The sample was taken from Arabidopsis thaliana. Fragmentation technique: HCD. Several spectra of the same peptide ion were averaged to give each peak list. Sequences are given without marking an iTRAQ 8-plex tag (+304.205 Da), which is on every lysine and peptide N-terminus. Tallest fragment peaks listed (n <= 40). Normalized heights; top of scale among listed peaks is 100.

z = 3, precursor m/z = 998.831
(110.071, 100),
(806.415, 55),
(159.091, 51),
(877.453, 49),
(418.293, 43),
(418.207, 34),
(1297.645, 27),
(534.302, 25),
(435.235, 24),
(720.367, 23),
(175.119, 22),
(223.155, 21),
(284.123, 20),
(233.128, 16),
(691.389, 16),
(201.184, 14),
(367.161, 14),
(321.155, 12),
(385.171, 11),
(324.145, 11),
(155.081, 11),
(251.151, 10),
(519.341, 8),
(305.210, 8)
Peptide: ITGDDAPGETWHIVFTTEGEVPYR
Match confidence: 90%
Modified residues: only the fixed ones
Chemical formula: C128[13C]7H200N33[15N]O43
Calculated mass: 2993.4714 Da
Protein match: Ferredoxin--NADP reductase, leaf isozyme 1, chloroplastic (LFNR1, Q9FKW6)
Species: Arabidopsis thaliana
Order not shown by the fragments: G3-D4, P7-I13, V14-E18, G19-E20, P22-Y23
Peak labels:
110.071 imm H
806.415 b_5+
159.091 imm W
877.453 b_6+
418.293 b_1+
418.207 y_3-NH3+
1297.645 y_11+
534.302 y_4+
435.235 y_3+
720.367 y_6+
175.119 y_1+
223.155 int HI-CO
284.123 int DAP
691.389 b_4+
321.155 y_2-NH3+
385.171 int PGET
324.145 int WH
155.081 int PG
251.151 int HI
519.341 b_2+
305.210 whole tag